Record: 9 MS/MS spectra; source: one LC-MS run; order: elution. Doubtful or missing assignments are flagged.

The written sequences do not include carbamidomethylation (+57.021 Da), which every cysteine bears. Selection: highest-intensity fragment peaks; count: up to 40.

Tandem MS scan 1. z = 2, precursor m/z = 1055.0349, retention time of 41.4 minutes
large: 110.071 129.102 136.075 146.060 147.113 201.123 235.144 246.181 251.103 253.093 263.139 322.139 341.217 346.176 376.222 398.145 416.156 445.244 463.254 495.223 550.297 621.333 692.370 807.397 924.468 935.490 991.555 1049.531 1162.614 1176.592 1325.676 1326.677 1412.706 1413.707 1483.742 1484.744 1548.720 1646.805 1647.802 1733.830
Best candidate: YVLSYASYINKDAAGGW[+3.9949]VK (confidence 85%); alternatively none of these (confidence 15%)
Cleavages seen: 15 of 18; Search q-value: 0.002; Observed mass: 2108.055 Da; Order not shown by the fragments: Y1-V2, G15-W17
Peak annotations: 129.102 (y1-H2O), 136.075 (immonium Y), 147.113 (y1), 201.123 (int LS), 235.144 (a2), 246.181 (y2), 251.103 (int SY), 263.139 (b2), 322.139 (int SYA), 376.222 (b3), 445.244 (b4-H2O), 463.254 (b4), 550.297 (y5), 621.333 (y6), 692.370 (y7), 807.397 (y8), 935.490 (y9), 1049.531 (y10), 1162.614 (y11), 1325.676 (y12), 1326.677 (y12 M+1), 1412.706 (y13), 1413.707 (y13 M+1), 1483.742 (y14), 1484.744 (y14 M+1), 1646.805 (y15), 1647.802 (y15 M+1), 1733.830 (y16)

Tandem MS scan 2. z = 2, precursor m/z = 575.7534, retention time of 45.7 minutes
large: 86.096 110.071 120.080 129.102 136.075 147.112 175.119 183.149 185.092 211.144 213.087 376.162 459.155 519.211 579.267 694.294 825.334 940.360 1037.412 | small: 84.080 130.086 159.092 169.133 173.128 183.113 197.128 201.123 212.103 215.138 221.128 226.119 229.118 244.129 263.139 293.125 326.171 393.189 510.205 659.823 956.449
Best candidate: IPDMDWW[+31.9898]R (confidence 90%)
Cleavages seen: 7 of 7; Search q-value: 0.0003; Observed mass: 1149.492 Da; Order not shown by the fragments: none
Peak annotations: 86.096 (immonium L/I), 159.092 (immonium W), 175.119 (y1), 183.149 (a2), 185.092 (int PD-CO), 211.144 (b2), 213.087 (int PD), 326.171 (b3), 376.162 (y2-NH3), 393.189 (y2), 459.155 (int PDMD), 510.205 (y7-H2O^2), 519.211 (y7^2), 579.267 (y3), 694.294 (y4), 825.334 (y5), 940.360 (y6), 1037.412 (y7)

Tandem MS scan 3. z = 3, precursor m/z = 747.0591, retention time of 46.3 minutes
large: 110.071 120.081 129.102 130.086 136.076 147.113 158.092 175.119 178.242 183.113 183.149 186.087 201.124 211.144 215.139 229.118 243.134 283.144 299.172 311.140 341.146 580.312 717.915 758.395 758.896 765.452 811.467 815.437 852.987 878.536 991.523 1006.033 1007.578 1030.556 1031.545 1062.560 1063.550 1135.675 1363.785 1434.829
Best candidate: LDNEM[+15.9949]SVADLKELVTE[+14.0157]FKK (confidence 80%); alternatively none of these (confidence 20%)
Observed mass: 2238.155 Da
Peak annotations: 120.081 (immonium F), 129.102 (y1-H2O), 130.086 (y1-NH3), 147.113 (y1), 201.124 (a2), 229.118 (b2), 717.915 (y12^2), 765.452 (y6), 878.536 (y7), 1006.033 (y17^2), 1007.578 (y8), 1135.675 (y9), 1363.785 (y11), 1434.829 (y12)

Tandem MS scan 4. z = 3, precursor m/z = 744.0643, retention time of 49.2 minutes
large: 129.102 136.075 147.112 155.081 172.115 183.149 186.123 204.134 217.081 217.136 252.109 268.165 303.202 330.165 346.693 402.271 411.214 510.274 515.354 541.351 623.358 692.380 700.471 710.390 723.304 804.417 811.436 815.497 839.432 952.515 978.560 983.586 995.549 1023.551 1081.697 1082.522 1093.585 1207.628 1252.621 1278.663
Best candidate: none found
Observed mass: 2229.171 Da

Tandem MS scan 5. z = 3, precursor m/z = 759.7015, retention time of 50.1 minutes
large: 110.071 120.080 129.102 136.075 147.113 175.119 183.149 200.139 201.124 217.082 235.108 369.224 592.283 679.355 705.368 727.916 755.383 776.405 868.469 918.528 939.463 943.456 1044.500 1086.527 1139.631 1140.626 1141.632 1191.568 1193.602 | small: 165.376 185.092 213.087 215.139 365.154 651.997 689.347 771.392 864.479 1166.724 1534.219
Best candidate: [+42.0106]-NAHLNIAYFFTDYEKFNK (confidence 75%); alternatively none of these (confidence 25%)
Observed mass: 2276.083 Da
Peak annotations: 110.071 (immonium H), 120.080 (immonium F), 129.102 (y1-H2O), 136.075 (immonium Y), 147.113 (y1), 217.082 (int TD), 235.108 (int AY), 365.154 (b3), 592.283 (b5), 705.368 (b6), 776.405 (b7), 939.463 (b8), 943.456 (y7), 1044.500 (y8), 1086.527 (b9), 1191.568 (y9)

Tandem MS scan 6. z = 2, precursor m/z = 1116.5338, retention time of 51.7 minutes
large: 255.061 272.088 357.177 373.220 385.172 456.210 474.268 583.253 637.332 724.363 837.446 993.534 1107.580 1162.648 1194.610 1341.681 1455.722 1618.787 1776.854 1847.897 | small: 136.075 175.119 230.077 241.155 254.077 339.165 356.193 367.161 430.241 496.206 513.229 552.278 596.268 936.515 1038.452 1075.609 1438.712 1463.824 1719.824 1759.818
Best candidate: [+42.0106]-DNIAGTYNFSNGVLSYTPTR (confidence 55%); alternatively none of these (confidence 45%)
Observed mass: 2231.053 Da
Peak annotations: 136.075 (immonium Y), 175.119 (y1), 254.077 (b2-H2O), 255.061 (b2-NH3), 272.088 (b2), 356.193 (y3-NH3), 357.177 (a3), 367.161 (b3-H2O), 373.220 (y3), 385.172 (b3), 456.210 (b4), 474.268 (y4), 496.206 (b5-NH3), 513.229 (b5), 596.268 (b6-H2O), 637.332 (y5), 724.363 (y6), 837.446 (y7), 936.515 (y8), 993.534 (y9), 1038.452 (b9), 1107.580 (y10), 1194.610 (y11), 1341.681 (y12), 1455.722 (y13), 1618.787 (y14), 1719.824 (y15), 1759.818 (y16-NH3), 1776.854 (y16), 1847.897 (y17)

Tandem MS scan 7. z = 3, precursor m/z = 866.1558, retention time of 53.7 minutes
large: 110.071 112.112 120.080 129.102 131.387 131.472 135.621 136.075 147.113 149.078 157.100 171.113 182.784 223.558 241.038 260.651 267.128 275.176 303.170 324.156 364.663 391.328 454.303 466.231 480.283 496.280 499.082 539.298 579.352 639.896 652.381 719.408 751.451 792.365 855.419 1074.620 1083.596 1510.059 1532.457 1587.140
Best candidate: [+26.0157]-YIVHLVSNNKNTLPDLAVVYGLK (confidence 40%); alternatively none of these (confidence 60%)
Observed mass: 2595.446 Da
Peak annotations: 110.071 (immonium H), 129.102 (y1-H2O), 136.075 (immonium Y), 147.113 (y1), 171.113 (int AV), 275.176 (a2), 303.170 (b2), 480.283 (y4), 496.280 (int PDLAV), 539.298 (b4), 579.352 (y5), 652.381 (b5), 751.451 (b6), 1074.620 (y10)

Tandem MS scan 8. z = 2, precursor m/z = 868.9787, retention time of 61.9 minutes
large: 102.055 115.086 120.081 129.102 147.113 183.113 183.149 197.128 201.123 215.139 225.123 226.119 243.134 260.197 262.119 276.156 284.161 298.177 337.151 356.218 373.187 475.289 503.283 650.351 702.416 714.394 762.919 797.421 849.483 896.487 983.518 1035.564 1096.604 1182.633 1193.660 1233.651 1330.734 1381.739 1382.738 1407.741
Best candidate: no peptide assigned
Observed mass: 1735.943 Da

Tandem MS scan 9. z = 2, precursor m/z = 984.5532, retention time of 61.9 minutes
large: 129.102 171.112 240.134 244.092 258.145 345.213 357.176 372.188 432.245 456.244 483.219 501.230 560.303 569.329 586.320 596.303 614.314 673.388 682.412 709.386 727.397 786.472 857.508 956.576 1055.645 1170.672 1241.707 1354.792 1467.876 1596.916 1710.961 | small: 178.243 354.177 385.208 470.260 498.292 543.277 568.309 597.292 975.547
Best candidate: SK[+42.0106]NELIADVVALLQSPTK (confidence 85%); alternatively none of these (confidence 15%)
Cleavages seen: 14 of 17; Observed mass: 1967.092 Da; Order not shown by the fragments: S1-K2, P16-K18
Peak annotations: 129.102 (y1-H2O), 171.112 (int VA), 240.134 (b2-H2O), 244.092 (int NE), 258.145 (b2), 345.213 (y3), 354.177 (b3-H2O), 357.176 (int NEL), 372.188 (b3), 385.208 (int ADVV), 432.245 (y4), 470.260 (int NELI), 483.219 (b4-H2O), 501.230 (b4), 543.277 (y5-NH3), 560.303 (y5), 586.320 (a5), 596.303 (b5-H2O), 597.292 (b5-NH3), 614.314 (b5), 673.388 (y6), 709.386 (b6-H2O), 727.397 (b6), 786.472 (y7), 857.508 (y8), 956.576 (y9), 975.547 (p-H2O^2), 1055.645 (y10), 1170.672 (y11), 1241.707 (y12), 1354.792 (y13), 1467.876 (y14), 1596.916 (y15), 1710.961 (y16)

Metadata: Source species: Prevotella intermedia ATCC 25611 = DSM 20706. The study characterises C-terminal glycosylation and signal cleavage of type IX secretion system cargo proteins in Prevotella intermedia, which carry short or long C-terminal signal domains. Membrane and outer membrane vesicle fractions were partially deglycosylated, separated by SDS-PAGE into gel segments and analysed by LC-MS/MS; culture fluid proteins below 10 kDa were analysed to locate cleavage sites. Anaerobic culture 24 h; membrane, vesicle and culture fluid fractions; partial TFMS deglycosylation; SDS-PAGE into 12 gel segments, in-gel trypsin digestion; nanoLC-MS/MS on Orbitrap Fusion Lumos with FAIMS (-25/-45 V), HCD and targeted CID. Conditions of this sample: strain: ATCC 25611; medium: brain-heart infusion and tryptic soy broth with hemin, vitamin K and cysteine; time: 24 h growth. Protease used: trypsin. MS instrument: Orbitrap Fusion Lumos.